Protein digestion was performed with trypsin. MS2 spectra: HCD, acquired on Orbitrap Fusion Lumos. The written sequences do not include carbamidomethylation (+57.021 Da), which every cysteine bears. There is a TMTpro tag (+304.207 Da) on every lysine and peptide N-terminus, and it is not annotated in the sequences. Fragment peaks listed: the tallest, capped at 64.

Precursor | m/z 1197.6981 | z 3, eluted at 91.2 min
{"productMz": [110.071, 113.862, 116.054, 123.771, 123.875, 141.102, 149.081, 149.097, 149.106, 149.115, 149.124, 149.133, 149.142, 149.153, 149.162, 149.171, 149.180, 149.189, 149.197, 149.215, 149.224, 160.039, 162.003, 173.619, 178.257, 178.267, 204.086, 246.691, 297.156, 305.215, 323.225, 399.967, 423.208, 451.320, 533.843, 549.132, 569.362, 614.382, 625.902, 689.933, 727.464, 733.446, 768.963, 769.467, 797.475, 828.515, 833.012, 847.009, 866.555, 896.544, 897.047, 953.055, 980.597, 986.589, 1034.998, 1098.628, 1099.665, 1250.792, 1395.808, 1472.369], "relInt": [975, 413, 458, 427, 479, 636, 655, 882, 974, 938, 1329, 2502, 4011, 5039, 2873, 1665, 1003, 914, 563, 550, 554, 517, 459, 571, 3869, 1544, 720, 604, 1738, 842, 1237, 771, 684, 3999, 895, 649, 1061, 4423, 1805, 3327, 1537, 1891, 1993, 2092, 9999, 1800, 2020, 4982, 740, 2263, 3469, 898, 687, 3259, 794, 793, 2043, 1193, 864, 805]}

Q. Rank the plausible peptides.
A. EKISALQSAGVVVSMSPAQLGTTIYK
Estimated probability: 99%

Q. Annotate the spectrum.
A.
  297.156 int PAQ
  305.215 whole tag
  451.320 y1
  533.843 b4²⁺
  569.362 b5²⁺
  614.382 y2
  625.902 b6²⁺
  689.933 b7²⁺
  727.464 y3
  733.446 b8²⁺
  768.963 b9²⁺
  769.467 b9²⁺ isotope
  797.475 b10²⁺
  828.515 y4
  847.009 b11²⁺
  866.555 b2
  896.544 b12²⁺
  897.047 b12²⁺ isotope
  980.597 b14-H2O²⁺
  986.589 y6
  1098.628 b16²⁺
  1099.665 y7
  1250.792 b6
  1395.808 y10

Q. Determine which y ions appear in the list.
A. y1, y2, y3, y4, y6, y7 and y10.

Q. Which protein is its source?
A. Succinate--CoA ligase [ADP/GDP-forming] subunit alpha, mitochondrial (Suclg1, Q9WUM5), residues 313 to 338.

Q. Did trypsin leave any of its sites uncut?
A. Total missed: 1 (after K2).